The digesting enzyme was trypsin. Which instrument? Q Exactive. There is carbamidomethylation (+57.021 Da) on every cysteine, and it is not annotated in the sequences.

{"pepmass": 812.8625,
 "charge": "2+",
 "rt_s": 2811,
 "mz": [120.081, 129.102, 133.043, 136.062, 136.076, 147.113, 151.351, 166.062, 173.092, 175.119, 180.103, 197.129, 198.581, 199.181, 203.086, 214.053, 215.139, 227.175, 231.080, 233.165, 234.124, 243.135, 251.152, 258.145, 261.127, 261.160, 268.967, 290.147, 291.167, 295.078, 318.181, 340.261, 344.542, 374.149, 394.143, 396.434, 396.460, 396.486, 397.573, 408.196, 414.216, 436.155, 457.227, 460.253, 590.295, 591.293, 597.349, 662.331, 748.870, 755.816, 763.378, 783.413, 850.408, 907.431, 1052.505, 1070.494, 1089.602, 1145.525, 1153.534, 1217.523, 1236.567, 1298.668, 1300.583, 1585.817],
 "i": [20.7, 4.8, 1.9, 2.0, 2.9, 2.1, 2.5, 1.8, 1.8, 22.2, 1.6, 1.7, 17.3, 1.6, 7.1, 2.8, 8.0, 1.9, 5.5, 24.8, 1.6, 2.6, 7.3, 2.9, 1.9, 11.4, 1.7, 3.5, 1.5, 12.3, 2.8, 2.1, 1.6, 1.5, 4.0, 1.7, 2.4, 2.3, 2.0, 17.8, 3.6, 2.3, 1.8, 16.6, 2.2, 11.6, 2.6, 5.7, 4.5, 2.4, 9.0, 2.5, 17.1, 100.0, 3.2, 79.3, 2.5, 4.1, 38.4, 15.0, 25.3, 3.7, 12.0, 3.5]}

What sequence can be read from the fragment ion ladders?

With m/z 812.8625 and charge 2+, the precursor has a neutral mass of 1623.710 Da.

The y ladder begins at 19.018 (water plus a proton) and is read from the C-terminus:
y1 175.119: +156.101 = R
y2 290.147: +115.028 = D
y4 460.253: +170.106 = a mass that would fit A + V, or G + L/I
y5 591.293: +131.040 = M
y6 662.331: +71.038 = A
y7 763.378: +101.047 = T
y8 850.408: +87.030 = S
y9 907.431: +57.023 = G
y10 1070.494: +163.063 = Y
y11 1217.523: +147.029 = M(+15.99)
From the end of the y ladder to the whole peptide (MH+): 407.19 = an unresolved gap

We read the b series from the N-terminus, starting from a proton (1.007):
b2 261.160: +260.153 = a mass that would fit F + L/I
b3 408.196: +147.036 = M(+15.99)

That gives <gap 260.153>M[+15.9949]M[+15.9949]YGSTAM<gap 170.106>DR; these steps do not settle the rest.

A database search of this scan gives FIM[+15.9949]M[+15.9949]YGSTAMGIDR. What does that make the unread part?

The gap of 260.153 is FI, calculated 260.152.
The gap of 170.106 is GI, calculated 170.106.
Calculated mass 1623.710 Da; observed 1623.710 Da.

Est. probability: 99%
Annotation: 175.119: y1+; 290.147: y2+; 460.253: y4+; 591.293: y5+; 662.331: y6+; 763.378: y7+; 850.408: y8+; 907.431: y9+; 1070.494: y10+; 1217.523: y11+; 261.160: b2+; 408.196: b3+; 1153.534: y11-CH4SO+; 233.165: a2+; 173.092: int. TA; 203.086: int. AM; 261.127: int. IM[+15.9949]; 295.078: int. M[+15.9949]M[+15.9949]; 120.081: imm. F; 136.076: imm. Y